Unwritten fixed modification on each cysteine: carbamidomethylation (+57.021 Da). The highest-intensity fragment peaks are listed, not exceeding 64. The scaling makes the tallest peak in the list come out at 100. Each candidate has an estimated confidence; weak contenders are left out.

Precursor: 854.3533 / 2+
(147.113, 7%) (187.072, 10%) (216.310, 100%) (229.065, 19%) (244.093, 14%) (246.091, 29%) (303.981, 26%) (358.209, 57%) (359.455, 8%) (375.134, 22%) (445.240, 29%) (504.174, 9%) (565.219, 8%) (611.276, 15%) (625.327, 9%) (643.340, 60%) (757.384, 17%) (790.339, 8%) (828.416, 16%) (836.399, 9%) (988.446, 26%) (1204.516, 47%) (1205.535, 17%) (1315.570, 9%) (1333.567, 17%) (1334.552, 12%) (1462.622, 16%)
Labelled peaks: y1 = 147.11, b2-NH3 = 229.07, int NE = 244.09, b2 = 246.09, y3 = 358.21, b3 = 375.13, y4 = 445.24, b4 = 504.17, y6-H2O = 625.33, y6 = 643.34, y7 = 757.38, y8 = 828.42, y9 = 988.45, y11 = 1204.52, y12-H2O = 1315.57, y12 = 1333.57, y13 = 1462.62
Proposed sequence: MNEESECANPTSPNK
Assignment confidence: 0.99
Modified residues: only the fixed ones; Chemical formula: C66H106N20O29S2; Error: +2.6 ppm; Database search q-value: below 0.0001; Organism: Bos taurus; Observed mass: 1706.692 Da

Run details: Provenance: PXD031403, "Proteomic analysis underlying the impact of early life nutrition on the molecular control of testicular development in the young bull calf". organism=Bos taurus. Digestion of the proteins employed trypsin. Note that the data were acquired on Q Exactive with HCD fragmentation.